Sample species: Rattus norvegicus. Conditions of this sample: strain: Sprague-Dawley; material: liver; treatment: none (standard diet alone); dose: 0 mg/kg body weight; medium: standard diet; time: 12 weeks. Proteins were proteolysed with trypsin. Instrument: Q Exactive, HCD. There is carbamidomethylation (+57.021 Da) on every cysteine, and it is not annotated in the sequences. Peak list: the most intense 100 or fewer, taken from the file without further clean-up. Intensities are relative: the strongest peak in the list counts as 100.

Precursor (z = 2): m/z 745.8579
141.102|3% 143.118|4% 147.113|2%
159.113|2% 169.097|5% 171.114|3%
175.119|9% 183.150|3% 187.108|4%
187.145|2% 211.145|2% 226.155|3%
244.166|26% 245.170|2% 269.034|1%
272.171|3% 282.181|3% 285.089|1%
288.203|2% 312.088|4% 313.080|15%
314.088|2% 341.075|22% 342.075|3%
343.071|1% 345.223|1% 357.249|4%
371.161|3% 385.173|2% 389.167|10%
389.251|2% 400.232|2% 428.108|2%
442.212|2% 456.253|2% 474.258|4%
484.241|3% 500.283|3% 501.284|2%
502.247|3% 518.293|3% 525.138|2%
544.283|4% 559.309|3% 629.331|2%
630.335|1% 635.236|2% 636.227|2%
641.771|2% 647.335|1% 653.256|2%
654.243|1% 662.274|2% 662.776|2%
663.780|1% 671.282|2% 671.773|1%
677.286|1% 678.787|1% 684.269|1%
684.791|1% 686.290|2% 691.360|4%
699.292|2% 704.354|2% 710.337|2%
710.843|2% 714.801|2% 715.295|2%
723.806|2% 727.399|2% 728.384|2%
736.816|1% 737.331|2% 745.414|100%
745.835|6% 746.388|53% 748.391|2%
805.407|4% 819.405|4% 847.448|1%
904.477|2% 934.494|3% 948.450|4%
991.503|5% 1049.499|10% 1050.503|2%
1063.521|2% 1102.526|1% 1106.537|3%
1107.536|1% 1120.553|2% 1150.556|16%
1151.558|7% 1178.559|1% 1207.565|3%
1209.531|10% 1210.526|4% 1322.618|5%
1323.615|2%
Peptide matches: {"APLCTEQFGSGAPR": "99%"}
Modifications: only the fixed ones
Molecular formula: C63H99N19O21S
Monoisotopic mass: 1489.6984 Da
Precursor error: +1.9 ppm
Observed mass: 1489.701 Da
Peak labels: y1 175.119 | y2 272.171 | y4 400.232 | y6 544.283 | y7 691.360 | y8 819.405 | y9 948.450 | y10 1049.499 | y11 1209.531 | y12 1322.618 | y13++ 710.337 | b2 169.097 | b3 282.181 | b4 442.212 | a2 141.102 | y13++ isotope 710.843 | y10 isotope 1050.503 | y11 isotope 1210.526 | y12 isotope 1323.615